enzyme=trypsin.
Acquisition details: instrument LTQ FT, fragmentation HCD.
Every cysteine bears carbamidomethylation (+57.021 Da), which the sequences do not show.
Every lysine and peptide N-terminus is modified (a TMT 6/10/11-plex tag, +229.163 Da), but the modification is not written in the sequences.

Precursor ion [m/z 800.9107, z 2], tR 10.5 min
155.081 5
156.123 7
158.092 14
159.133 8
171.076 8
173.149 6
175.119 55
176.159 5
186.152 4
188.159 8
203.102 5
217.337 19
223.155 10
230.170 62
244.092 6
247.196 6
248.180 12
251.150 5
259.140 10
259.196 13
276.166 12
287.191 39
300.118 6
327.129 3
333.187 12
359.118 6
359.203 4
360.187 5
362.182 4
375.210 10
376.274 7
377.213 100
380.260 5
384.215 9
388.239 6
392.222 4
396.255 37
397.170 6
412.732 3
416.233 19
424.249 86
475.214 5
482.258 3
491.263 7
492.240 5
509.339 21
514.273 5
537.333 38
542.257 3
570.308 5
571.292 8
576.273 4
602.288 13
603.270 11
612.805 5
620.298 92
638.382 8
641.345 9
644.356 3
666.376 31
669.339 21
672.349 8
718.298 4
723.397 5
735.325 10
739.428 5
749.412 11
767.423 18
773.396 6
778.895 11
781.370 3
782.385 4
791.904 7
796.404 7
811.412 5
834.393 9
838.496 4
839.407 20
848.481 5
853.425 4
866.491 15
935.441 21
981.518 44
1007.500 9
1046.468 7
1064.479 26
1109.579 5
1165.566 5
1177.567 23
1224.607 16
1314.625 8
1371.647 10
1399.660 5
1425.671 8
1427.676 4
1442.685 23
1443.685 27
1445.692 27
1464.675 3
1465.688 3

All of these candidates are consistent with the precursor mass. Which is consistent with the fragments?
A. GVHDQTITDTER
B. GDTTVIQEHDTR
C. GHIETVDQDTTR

C. Matches (b and y ions) = 3 for A, 4 for B and 22 for C.

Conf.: 99%
Fragment annotation: y(1)-17 158.092; y(1) 175.119; int TT 203.102; int HI-28 223.155; tag ion 230.170; int DQ 244.092; int HI 251.150; y(2)-17 259.140; a(1) 259.196; y(2) 276.166; b(1) 287.191; int DQD 359.118; y(3)-18 359.203; y(3)-17 360.187; y(3) 377.213; a(2) 396.255; b(2) 424.249; y(4)-17 475.214; b(7)-18(2+) 482.258; b(7)(2+) 491.263; y(4) 492.240; a(3) 509.339; b(3) 537.333; y(5)-18 602.288; y(5)-17 603.270; b(9)(2+) 612.805; y(5) 620.298; a(4) 638.382; b(4) 666.376; y(6)-17 718.298; y(6) 735.325; a(5) 739.428; b(5)-18 749.412; b(5) 767.423; p-18(2+) 791.904; y(7) 834.393; a(6) 838.496; b(6)-18 848.481; b(6) 866.491; y(8) 935.441; b(7) 981.518; y(9)-18 1046.468; y(9) 1064.479; b(8) 1109.579; y(10) 1177.567; b(9) 1224.607; y(11) 1314.625